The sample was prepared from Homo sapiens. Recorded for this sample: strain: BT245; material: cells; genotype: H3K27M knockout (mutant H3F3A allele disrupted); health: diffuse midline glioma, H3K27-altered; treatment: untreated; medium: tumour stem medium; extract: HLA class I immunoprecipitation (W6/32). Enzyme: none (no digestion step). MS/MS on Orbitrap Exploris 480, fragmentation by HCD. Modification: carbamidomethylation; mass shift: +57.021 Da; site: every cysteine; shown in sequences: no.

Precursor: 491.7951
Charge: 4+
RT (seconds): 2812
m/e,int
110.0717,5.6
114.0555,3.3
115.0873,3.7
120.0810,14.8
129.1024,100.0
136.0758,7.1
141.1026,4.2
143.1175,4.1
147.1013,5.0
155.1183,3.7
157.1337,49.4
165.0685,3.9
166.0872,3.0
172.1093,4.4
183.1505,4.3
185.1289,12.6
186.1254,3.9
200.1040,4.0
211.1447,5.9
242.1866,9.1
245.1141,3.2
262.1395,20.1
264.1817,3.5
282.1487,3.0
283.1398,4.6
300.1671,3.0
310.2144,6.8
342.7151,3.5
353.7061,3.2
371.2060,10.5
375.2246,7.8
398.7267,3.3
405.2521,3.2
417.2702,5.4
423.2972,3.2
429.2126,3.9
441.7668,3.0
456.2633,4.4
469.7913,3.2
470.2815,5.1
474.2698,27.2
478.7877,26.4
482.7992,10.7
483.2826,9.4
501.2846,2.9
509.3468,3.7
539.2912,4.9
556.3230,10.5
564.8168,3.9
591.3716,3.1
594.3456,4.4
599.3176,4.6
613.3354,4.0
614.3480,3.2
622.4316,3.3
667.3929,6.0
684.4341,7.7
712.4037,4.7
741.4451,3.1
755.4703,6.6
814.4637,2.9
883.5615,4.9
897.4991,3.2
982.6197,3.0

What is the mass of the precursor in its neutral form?
It is 1963.151 Da, since (m/z − 1.00728) × 4 gives that value.

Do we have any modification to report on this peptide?
No, none to report.

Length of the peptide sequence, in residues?
Residue count: 19.

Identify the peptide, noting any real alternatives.
ALNGKEVAAQVKAPLVLKD, probability 0.99

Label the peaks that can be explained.
157.13 a2
185.13 b2
245.11 y2-NH3
262.14 y2
282.15 b3-NH3
300.17 NGK internal
310.21 PLV internal
342.72 y6^2+
375.22 y3
423.30 PLVL internal
429.21 NGKE internal
591.37 y11^2+
613.34 b6
667.39 y6-NH3
684.43 y6
712.40 b7
755.47 y7
883.56 y8
982.62 y9

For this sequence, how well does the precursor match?
Theoretical m/z = 491.7939, thus error = +2.4 ppm.

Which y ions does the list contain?
y2, y3, y6, y7, y8, y9 and y11.